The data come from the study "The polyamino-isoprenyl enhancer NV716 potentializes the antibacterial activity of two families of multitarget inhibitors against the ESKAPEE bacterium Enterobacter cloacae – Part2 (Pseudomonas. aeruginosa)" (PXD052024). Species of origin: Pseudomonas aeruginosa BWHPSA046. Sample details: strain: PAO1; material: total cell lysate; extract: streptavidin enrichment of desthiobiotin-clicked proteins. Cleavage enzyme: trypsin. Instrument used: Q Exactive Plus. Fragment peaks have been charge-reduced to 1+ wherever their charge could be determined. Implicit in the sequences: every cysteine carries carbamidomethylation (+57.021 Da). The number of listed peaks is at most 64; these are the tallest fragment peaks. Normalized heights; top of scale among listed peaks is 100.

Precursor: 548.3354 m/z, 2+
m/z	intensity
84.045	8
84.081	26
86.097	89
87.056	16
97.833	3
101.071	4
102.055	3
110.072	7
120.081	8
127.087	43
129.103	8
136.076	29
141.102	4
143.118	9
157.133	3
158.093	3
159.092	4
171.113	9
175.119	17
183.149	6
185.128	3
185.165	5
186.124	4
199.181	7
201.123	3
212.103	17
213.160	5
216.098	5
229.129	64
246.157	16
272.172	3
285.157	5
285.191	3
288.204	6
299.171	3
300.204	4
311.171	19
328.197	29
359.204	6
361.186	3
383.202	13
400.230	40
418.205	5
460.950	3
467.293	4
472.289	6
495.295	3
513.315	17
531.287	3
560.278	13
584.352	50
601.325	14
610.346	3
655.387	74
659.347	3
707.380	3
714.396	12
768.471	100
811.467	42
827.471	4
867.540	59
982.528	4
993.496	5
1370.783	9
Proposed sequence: GK[Carbamyl]VLAALPGAR (85%)
Theoretical neutral mass: 1094.6560 Da; Precursor error: +0.2 ppm; Bonds covered: 8 of 10; Precursor neutral mass: 1094.656 Da; Order taken from the database: G1-K2, P8-G9
Annotated peaks: 86.097 is imm(L/I) | 157.133 is int. LA-CO | 158.093 is y1-NH3 | 175.119 is y1 | 185.128 is int. LA | 185.165 is int. VL-CO | 212.103 is b2-NH3 | 213.160 is int. VL | 229.129 is b2 | 246.157 is y2 | 300.204 is a3 | 311.171 is b3-NH3 | 328.197 is b3 | 383.202 is y4-NH3 | 400.230 is y4 | 495.295 is b5-NH3 | 513.315 is y5 | 584.352 is y6 | 655.387 is y7 | 768.471 is y8 | 867.540 is y9